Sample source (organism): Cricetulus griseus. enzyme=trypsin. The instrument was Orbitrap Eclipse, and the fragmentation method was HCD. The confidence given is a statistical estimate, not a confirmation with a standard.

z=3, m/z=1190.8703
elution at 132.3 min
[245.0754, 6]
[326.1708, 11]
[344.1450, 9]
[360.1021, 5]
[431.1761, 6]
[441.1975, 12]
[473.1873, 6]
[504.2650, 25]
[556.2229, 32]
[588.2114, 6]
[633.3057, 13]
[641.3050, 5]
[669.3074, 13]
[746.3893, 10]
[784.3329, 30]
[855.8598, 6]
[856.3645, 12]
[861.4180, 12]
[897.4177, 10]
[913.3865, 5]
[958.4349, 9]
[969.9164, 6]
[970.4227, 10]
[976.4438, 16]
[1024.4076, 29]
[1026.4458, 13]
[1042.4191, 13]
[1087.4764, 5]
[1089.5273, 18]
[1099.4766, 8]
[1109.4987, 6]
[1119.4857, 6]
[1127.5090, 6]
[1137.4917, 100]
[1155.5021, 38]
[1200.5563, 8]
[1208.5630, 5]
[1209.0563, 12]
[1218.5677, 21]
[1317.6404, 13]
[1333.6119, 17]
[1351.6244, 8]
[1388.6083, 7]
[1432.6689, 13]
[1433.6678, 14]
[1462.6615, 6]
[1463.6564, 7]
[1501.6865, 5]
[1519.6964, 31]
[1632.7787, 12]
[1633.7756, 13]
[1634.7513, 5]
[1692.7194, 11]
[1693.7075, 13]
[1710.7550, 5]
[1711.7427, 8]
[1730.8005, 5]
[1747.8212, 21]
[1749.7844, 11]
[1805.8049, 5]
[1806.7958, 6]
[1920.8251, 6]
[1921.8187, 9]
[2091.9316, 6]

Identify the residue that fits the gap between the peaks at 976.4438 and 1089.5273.
Here the gap is 113.0835, a match for leucine or isoleucine (L/I) with its residue mass of 113.0841.

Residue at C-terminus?
Leucine or isoleucine [L/I].

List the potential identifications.
EPWDGRDGELPVEDDIDLSDVELDDLEKDEL
Probability correct: 99%

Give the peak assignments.
245.08 internal-ED; 326.17 internal-PVE; 344.15 internal-VED; 360.10 internal-EDD; 431.18 internal-DLSD; 441.20 internal-PVED; 473.19 internal-EDDI; 504.27 y(4)+; 556.22 internal-PVEDD; 633.31 y(5)+; 669.31 internal-PVEDDI; 746.39 y(6)+; 855.86 b(15)++; 856.36 b(7)+; 861.42 y(7)+; 913.39 b(8)+; 958.43 y(8)-H2O+; 969.92 b(17)++; 970.42 b(17)++ 13C; 976.44 y(8)+; 1024.41 b(9)-H2O+; 1042.42 b(9)+; 1089.53 y(9)+; 1127.51 a(10)+; 1137.49 b(10)-H2O+; 1155.50 b(10)+; 1200.56 y(10)-H2O+; 1208.56 y(21)++; 1209.06 y(21)++ 13C; 1218.57 y(10)+; 1317.64 y(11)+; 1333.61 b(12)-H2O+; 1351.62 b(12)+; 1432.67 y(12)+; 1433.67 y(12)+ 13C; 1462.66 b(13)-H2O+; 1463.66 b(13)-NH3+; 1501.69 y(13)-H2O+; 1519.70 y(13)+; 1632.78 y(14)+; 1633.78 y(14)+ 13C; 1692.72 b(15)-H2O+; 1693.71 b(15)-NH3+; 1711.74 b(30)-NH3++; 1730.80 y(15)-NH3+; 1747.82 y(15)+; 1805.80 b(16)-H2O+; 1806.80 b(16)-NH3+; 1920.83 b(17)-H2O+; 1921.82 b(17)-NH3+

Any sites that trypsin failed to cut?
2 in total, after R6 and K28.

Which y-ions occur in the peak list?
y4, y5, y6, y7, y8, y9, y10, y11, y12, y13, y14, y15 and y21.